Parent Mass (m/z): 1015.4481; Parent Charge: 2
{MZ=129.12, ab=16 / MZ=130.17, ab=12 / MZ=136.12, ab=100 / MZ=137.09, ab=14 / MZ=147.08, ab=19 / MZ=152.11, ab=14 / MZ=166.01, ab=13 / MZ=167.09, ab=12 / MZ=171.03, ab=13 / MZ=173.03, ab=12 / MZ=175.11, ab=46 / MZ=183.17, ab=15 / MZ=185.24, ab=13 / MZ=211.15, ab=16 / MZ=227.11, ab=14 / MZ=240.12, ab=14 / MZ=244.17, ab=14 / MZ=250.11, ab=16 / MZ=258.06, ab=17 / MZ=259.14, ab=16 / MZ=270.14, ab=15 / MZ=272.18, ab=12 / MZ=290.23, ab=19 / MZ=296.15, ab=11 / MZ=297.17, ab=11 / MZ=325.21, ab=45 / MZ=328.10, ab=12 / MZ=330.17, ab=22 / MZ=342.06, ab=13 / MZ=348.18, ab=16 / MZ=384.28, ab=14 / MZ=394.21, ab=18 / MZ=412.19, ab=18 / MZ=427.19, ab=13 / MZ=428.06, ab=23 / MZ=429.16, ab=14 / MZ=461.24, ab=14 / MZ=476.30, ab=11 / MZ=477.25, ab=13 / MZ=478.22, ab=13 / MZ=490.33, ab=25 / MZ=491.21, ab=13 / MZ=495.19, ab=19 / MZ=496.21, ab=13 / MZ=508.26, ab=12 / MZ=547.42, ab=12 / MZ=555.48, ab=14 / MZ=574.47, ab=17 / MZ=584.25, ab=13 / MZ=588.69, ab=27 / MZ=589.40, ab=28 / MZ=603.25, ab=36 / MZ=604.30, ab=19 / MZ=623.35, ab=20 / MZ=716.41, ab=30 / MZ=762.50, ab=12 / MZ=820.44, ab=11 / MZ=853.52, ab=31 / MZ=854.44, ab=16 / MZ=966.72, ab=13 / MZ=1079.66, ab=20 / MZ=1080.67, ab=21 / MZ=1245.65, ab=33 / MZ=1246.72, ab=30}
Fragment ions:
- y1, 175.11
- y2, 290.23
- y4, 490.33
- y5, 603.25
- y6, 716.41
- y7, 853.52
- y9, 1079.66
- b2, 211.15
- b3, 325.21
- b4, 412.19
- y2-18, 272.18
- y11-98, 1245.65
- b4-18, 394.21
- b5-18, 495.19
- a2, 183.17
- a3, 297.17
- a4, 384.28
- parent-98^2+, 966.72
- y5 isotope, 604.30
- y7 isotope, 854.44
Matches: {"(-17.03)-QVNSTSSPS(+79.97)PEHLLAEDR": "85%", "(-17.03)-QVNSTSS(+79.97)PSPEHLLAEDR": "10%"}
The doubt is over which residue is modified.
Calculated monoisotopic mass: 2028.8790 Da
Share of listed intensity explained: 38%
Source protein: Uracil phosphoribosyltransferase homolog (Uprt, B1AVZ0)
Protein positions: 17-34
Neutral mass: 2028.882 Da
Stretches of unproven order: Q1-V2, T5-S9, P10-E11, A15-E16

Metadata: Sample origin: Mus musculus. Spectra were acquired on Orbitrap Fusion Lumos. Fragment m/z values are accurate only to about 0.5.